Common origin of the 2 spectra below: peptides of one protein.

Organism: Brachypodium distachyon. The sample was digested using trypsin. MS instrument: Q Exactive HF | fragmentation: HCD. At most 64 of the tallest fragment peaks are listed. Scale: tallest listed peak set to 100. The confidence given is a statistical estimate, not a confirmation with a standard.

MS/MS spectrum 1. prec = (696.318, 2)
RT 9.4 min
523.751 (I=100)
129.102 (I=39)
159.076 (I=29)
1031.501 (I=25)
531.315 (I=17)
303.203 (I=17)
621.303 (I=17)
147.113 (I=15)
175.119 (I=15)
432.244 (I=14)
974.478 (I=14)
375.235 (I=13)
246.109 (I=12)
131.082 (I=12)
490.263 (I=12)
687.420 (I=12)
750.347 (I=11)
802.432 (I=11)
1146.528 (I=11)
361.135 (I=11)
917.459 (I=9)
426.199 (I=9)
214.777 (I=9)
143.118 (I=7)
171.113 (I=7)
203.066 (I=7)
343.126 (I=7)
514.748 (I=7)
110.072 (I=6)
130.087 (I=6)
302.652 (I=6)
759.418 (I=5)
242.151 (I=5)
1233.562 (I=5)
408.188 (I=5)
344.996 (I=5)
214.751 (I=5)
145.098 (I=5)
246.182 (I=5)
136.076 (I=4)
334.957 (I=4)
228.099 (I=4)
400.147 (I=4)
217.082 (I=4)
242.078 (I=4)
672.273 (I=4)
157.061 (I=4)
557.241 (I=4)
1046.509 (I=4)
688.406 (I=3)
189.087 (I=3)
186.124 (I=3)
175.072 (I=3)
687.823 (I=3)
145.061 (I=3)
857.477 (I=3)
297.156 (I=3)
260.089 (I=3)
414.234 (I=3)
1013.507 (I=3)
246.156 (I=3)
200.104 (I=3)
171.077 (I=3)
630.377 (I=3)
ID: TGSDGGDDGVVEGVK (confidence 0.99)
Fragment matches:
y1-H2O+ 129.102
y1-NH3+ 130.087
a2+ 131.082
y1+ 147.113
b2+ 159.076
b3-H2O+ 228.099
int. GSD-H2O 242.078
b3+ 246.109
y2+ 246.182
int. GSD 260.089
y3+ 303.203
b4-H2O+ 343.126
b4+ 361.135
b5-H2O+ 400.147
y4-H2O+ 414.234
y4+ 432.244
y5+ 531.315
y6+ 630.377
y8+ 802.432
y9+ 917.459
y10+ 974.478
y11+ 1031.501
y12+ 1146.528
y13+ 1233.562

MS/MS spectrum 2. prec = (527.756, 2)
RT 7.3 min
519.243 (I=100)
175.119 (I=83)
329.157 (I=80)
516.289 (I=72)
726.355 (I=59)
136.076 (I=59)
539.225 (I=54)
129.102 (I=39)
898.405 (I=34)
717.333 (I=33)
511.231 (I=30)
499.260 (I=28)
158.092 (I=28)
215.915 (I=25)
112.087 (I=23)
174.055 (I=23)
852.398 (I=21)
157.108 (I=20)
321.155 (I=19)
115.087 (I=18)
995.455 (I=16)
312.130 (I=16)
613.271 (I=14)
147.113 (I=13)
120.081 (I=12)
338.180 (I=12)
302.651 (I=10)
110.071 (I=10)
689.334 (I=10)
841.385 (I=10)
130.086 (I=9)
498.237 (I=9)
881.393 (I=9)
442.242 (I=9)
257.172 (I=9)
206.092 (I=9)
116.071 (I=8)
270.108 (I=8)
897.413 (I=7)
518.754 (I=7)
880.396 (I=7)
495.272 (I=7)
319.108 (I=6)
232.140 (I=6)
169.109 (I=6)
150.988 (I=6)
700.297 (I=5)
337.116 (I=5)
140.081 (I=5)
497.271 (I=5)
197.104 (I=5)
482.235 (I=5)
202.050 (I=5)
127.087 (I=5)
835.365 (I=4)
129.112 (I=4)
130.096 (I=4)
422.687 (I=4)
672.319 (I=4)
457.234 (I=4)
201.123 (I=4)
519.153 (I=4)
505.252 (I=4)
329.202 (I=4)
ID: RGDLGW(diox)YR (confidence 0.90)
Fragment matches:
immonium R-NH3 112.087
a1+ 129.112
immonium Y 136.076
y1-H2O+ 157.108
y1-NH3+ 158.092
y1+ 175.119
b2-NH3+ 197.104
b3-NH3+ 312.130
y2-NH3+ 321.155
b3+ 329.157
y2+ 338.180
b4+ 442.242
b5-NH3+ 482.235
b5+ 499.260
p-H2O++ 518.754
p-NH3++ 519.243
y3-NH3+ 539.225
y4+ 613.271
a6+ 689.334
b6-NH3+ 700.297
b6+ 717.333
y5+ 726.355
y6+ 841.385
a7+ 852.398
b7+ 880.396
y7+ 898.405

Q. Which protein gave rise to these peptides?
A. Uncharacterized protein (LOC100827723, I1IQE0).

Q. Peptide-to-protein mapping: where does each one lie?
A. TGSDGGDDGVVEGVK (108-122), RGDLGWYR (173-180).

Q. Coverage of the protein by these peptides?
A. The peptides include 23 of the 221 residues of the protein (10%).